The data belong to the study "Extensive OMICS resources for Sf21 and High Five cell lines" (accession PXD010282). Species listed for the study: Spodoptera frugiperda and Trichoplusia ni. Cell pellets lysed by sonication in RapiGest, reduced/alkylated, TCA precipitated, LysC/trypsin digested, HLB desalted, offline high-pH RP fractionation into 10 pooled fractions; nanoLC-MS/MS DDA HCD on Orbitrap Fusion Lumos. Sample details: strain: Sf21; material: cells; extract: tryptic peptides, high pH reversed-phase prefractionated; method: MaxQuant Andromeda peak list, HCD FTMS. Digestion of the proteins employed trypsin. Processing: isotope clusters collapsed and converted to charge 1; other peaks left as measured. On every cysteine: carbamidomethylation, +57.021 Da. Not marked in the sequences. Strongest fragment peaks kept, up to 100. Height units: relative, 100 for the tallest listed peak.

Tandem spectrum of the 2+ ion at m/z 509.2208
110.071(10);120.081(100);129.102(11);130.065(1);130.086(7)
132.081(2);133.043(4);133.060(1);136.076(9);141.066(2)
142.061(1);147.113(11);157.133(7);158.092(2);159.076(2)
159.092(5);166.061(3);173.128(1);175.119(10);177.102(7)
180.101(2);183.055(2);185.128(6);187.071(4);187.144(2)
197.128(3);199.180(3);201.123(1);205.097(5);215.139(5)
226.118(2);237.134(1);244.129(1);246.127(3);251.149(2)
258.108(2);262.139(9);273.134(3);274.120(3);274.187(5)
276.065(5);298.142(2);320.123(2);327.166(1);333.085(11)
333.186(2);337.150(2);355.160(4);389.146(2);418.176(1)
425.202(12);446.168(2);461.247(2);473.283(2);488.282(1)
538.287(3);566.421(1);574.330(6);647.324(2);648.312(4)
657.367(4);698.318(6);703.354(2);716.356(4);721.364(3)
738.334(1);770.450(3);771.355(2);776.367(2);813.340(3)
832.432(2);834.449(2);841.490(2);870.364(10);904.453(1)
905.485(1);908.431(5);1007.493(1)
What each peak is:
y1 +K 147.11
y2 +D 262.14
y3 +Y 425.20
y4 +I 538.29
y5 +C 698.32
y6 +D 813.34
y7 +G 870.36
b2 +FG 205.10
b3 +D 320.12
y1-H2O 129.10
y1-NH3 130.09
y2-H2O 244.13
a2 177.10
internal CI-CO 246.13
internal CI 274.12
internal DC 276.07
internal GDC 333.09
internal DCI 389.15
internal GDCI 446.17
imm F 120.08
imm C(cam) 133.04
imm Y 136.08
Call: FGDCIYDK
Confidence in the match: 0.99
Modified residues: only the fixed ones
Elemental formula: C45H64N10O15S
Calculated mass: 1016.4273 Da
Precursor mass error: -0.3 ppm
Cleavages seen: 7 of 7
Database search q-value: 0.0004
Order taken from the database: none